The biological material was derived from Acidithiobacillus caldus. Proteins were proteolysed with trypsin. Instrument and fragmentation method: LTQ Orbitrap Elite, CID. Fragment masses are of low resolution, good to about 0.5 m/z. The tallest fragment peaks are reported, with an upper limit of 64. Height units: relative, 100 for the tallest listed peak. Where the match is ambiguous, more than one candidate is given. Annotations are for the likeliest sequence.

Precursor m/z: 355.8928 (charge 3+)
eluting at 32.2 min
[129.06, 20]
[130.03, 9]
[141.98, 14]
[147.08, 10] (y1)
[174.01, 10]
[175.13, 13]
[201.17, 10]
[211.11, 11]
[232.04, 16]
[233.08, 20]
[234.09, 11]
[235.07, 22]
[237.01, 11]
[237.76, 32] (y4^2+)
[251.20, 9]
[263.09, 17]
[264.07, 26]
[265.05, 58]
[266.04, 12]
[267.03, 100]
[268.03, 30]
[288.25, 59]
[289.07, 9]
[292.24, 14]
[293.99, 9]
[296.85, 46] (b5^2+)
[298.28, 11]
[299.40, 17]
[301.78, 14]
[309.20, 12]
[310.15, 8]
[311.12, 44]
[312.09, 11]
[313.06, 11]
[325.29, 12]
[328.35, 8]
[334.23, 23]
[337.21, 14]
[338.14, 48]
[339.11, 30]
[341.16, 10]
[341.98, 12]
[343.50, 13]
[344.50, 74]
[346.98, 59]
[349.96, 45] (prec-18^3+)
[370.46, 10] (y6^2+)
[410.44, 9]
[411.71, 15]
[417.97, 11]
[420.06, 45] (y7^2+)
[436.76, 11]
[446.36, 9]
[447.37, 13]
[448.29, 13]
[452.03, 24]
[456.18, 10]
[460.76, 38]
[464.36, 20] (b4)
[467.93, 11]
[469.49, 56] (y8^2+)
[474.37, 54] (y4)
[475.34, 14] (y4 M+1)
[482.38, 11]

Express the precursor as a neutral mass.
Computed: 1064.657 Da. Method: (m/z − 1.00728) × 3.

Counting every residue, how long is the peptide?
Residue count: 9.

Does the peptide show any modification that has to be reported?
No modification to report.

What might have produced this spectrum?
KVVHKPMVK (high)

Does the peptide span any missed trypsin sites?
1: after K1.

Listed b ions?
b4 and b5.